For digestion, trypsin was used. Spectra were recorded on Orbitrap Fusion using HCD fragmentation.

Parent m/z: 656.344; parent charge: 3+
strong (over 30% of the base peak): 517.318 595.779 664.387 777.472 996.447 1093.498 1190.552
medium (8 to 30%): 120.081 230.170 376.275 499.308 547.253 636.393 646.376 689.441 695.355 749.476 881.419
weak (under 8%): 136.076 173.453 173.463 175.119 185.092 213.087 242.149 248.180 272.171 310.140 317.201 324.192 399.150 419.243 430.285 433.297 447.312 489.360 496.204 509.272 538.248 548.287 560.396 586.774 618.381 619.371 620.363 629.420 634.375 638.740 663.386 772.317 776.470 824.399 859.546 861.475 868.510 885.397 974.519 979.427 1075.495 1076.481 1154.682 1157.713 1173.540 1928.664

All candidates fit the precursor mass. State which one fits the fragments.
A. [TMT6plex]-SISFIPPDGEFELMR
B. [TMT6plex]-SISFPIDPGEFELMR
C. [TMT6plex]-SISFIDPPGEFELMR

Selected: A, [TMT6plex]-SISFIPPDGEFELMR. Series b and y, matched ions: 16 for A, 12 for B and 13 for C.

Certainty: 99%
Annotation: F immonium (120.081), y1 (175.119), internal PD-CO (185.092), internal PD (213.087), tag ion (230.170), internal PPD (310.140), b1 (317.201), internal PDGE (399.150), y3 (419.243), b2 (430.285), internal PPDGE (496.204), b3-H2O (499.308), b3 (517.318), y9-H2O++ (538.248), y9++ (547.253), y4 (548.287), y10-H2O++ (586.774), y10++ (595.779), a4 (636.393), b4-H2O (646.376), b4 (664.387), y5 (695.355), a5 (749.476), b5 (777.472), y6 (824.399), y7 (881.419), y8-NH3 (979.427), y8 (996.447), y9-H2O (1075.495), y9-NH3 (1076.481), y9 (1093.498), y10 (1190.552)